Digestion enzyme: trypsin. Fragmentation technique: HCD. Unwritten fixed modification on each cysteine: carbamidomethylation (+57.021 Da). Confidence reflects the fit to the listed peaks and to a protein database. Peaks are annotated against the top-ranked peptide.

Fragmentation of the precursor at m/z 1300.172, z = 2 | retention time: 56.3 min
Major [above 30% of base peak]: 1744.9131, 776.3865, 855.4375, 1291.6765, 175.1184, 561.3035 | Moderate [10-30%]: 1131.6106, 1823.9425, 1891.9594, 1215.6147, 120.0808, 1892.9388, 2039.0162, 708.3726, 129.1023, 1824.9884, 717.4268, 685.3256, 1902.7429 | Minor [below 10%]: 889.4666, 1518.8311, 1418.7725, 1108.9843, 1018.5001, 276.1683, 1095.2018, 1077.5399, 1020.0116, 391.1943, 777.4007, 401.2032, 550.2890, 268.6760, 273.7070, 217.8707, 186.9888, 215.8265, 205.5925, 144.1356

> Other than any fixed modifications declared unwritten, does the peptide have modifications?
The answer is no.

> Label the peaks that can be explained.
y1 = 175.1184, y4 = 550.2890, y6 = 776.3865, y7 = 889.4666, y8 = 1018.5001, y9 = 1131.6106, y13 = 1518.8311, y15 = 1744.9131, y16 = 1891.9594, y17 = 2039.0162, y17²⁺ = 1020.0116, y18²⁺ = 1077.5399, b5 = 561.3035, b6 = 708.3726, b7 = 855.4375, b16 = 1823.9425, precursor-NH3²⁺ = 1291.6765, int FK = 276.1683, int FKD = 391.1943, F immonium = 120.0808

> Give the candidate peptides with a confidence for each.
- GLFKDFFPETGTKIELPELFDR (99%)

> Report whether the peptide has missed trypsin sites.
Yes: after K4 and K13 (2 in all).

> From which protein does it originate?
Tyrosine--tRNA ligase, mitochondrial (YARS2, Q9Y2Z4), residues 46 to 67.

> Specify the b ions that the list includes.
b5, b6, b7 and b16.

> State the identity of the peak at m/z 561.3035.
The signal at m/z 561.3035 is annotated b5: the first 5 residues (GLFKD), charge 1+.